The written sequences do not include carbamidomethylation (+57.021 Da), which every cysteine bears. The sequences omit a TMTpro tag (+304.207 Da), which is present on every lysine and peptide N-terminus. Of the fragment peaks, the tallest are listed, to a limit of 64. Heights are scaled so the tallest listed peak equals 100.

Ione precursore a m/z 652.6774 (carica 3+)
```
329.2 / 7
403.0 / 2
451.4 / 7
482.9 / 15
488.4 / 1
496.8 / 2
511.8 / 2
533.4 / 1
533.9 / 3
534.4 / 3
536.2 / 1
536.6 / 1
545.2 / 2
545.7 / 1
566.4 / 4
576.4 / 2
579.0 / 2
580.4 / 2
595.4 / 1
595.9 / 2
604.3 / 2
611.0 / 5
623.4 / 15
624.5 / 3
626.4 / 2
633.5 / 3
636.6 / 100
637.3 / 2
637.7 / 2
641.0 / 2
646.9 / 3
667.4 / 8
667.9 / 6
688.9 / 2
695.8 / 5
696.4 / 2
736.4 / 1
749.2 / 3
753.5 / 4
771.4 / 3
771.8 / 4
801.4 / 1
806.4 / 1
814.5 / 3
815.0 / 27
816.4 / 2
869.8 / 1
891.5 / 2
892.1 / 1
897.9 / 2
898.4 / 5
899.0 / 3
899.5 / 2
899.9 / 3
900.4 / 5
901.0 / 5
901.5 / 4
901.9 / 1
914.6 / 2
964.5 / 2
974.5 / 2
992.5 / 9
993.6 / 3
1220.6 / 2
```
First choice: VGN[Deamidated]GEETPMIGDK - 95%
Mods: deamidation on N3 | Formula: C71[13C]14H140N16[15N]4O29S | Theoretical neutral mass: 1955.0167 Da | Precursor error: -3.2 ppm | Bond coverage: 9 of 12 | Taxon: Homo sapiens | Precursor neutral mass: 1955.010 Da | Order not shown by the fragments: V1-N3
Fragment ions: {"451.4": "y1", "566.4": "y2", "623.4": "y3", "964.5": "y6", "482.9": "y6 2+", "576.4": "b3", "633.5": "b4", "891.5": "b6", "992.5": "b7", "496.8": "b7 2+", "545.2": "b8 2+", "1220.6": "b9", "611.0": "b9 2+", "667.4": "b10 2+", "695.8": "b11 2+", "753.5": "b12 2+", "624.5": "y3 isotope", "993.6": "b7 isotope"}

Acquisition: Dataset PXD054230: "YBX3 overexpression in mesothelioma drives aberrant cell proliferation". Sample species: Homo sapiens. The sample: material: cultured cells; mixed conditions: mesothelioma patient-derived cell lines 7T, 8T, 13T and healthy primary control cells. The protease here was trypsin. Instrument = Orbitrap Fusion Lumos; fragmentation = CID. MS2 resolution: low (0.5 m/z tolerance).